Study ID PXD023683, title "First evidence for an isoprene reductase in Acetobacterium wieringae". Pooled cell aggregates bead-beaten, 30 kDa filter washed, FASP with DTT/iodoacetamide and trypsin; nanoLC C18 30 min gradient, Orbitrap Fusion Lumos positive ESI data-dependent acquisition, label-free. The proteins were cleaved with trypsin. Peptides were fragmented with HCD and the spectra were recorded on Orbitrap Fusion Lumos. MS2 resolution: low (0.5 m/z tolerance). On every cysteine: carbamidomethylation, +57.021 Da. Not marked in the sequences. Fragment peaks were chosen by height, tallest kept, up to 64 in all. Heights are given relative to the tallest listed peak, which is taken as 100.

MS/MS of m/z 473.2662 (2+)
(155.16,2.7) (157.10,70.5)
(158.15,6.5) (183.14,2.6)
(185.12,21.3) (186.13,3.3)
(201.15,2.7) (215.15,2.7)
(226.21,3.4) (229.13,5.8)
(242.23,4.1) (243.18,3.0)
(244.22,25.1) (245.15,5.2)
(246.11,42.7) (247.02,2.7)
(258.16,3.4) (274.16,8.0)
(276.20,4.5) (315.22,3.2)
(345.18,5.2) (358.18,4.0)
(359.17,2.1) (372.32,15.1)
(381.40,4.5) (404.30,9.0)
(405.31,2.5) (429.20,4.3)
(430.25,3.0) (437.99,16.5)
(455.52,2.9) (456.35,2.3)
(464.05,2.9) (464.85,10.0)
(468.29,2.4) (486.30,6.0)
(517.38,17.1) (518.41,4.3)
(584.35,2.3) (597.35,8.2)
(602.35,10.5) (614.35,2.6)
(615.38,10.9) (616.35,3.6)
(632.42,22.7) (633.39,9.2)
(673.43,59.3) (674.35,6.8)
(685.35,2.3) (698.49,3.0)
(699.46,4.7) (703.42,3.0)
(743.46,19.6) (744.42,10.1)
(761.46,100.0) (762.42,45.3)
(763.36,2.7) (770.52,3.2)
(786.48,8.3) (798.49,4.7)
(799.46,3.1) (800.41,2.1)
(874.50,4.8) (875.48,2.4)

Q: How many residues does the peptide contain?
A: Its length is 8 residues.

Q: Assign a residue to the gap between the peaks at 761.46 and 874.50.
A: Gap: 113.04 | Match: leucine or isoleucine (L/I) | Residue mass: 113.08

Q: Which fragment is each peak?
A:
* 157.10 = a2
* 185.12 = b2
* 258.16 = y2-H2O
* 276.20 = y2
* 372.32 = y6-H2O^2
* 404.30 = y3
* 405.31 = y3 13C
* 429.20 = b4
* 437.99 = y7^2
* 517.38 = y4
* 518.41 = y4 13C
* 614.35 = y5-H2O
* 615.38 = y5-NH3
* 616.35 = y5-NH3 13C
* 632.42 = y5
* 633.39 = y5 13C
* 743.46 = y6-H2O
* 761.46 = y6
* 762.42 = y6 13C
* 874.50 = y7
* 875.48 = y7 13C

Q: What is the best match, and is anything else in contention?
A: AIEDLKEK - secure, 99%

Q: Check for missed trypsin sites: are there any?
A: 1 missed, following K6.

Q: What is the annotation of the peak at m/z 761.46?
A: The peak at m/z 761.46 is assigned to y6, which represents the last 6 residues (EDLKEK), charge 1+.

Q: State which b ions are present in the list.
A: b2 and b4.

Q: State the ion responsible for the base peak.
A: Identity of m/z 761.46: y6 - the last 6 residues (EDLKEK), charge 1+.